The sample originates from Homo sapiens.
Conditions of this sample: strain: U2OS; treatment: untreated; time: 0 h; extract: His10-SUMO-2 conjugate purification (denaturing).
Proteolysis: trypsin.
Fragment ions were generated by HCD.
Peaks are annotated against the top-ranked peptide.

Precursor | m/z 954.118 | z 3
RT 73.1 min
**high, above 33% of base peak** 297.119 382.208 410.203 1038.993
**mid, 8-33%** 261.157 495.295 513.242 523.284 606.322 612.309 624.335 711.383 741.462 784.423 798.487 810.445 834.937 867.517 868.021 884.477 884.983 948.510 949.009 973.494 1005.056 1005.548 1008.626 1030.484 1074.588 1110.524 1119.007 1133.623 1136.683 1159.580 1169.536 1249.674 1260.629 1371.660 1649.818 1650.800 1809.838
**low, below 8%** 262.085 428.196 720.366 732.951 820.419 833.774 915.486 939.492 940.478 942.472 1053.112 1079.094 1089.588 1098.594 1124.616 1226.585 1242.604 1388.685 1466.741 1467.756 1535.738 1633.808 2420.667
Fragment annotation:
  261.157 y2 +NK
  513.242 y4 +HD
  612.309 y5 +V
  711.383 y6 +V
  810.445 y7 +V
  973.494 y8 +Y
  1159.580 y10 +GE
  1260.629 y11 +T
  1388.685 y12 +Q
  1535.738 y13 +F
  1649.818 y14 +N
  1809.838 y15 +C[Carbamidomethyl]
  1038.993 y18²⁺ +PAV
  1119.007 y19²⁺ +C[Carbamidomethyl]
  1169.536 y20²⁺ +T
  297.119 b3 +[Gln->pyro-Glu]-QGQ
  410.203 b4 +I
  523.284 b5 +I
  624.335 b6 +T
  1242.604 y11-H2O
  1371.660 y12-NH3
  1030.484 y18-NH3²⁺
  606.322 b6-H2O
  382.208 a4
  495.295 a5
  262.085 int(TC[Carbamidomethyl])
  428.196 int(C[Carbamidomethyl]PAV)
Assignment: [Gln->pyro-Glu]-QGQIITC[Carbamidomethyl]PAVC[Carbamidomethyl]NFQTGEYVVVHDNK
Match probability: 0.99
Alternatives: none
PTMs: cyclisation to pyroglutamate on the N-terminus, carbamidomethylation on C7 and carbamidomethylation on C11
Molecular formula: C124H190N34O40S2
Matched intensity: 59%
Bonds covered: 17 of 24
Protein: Nucleolar protein 11 (NOL11, Q9H8H0)
Location: 61-85
Organism: Homo sapiens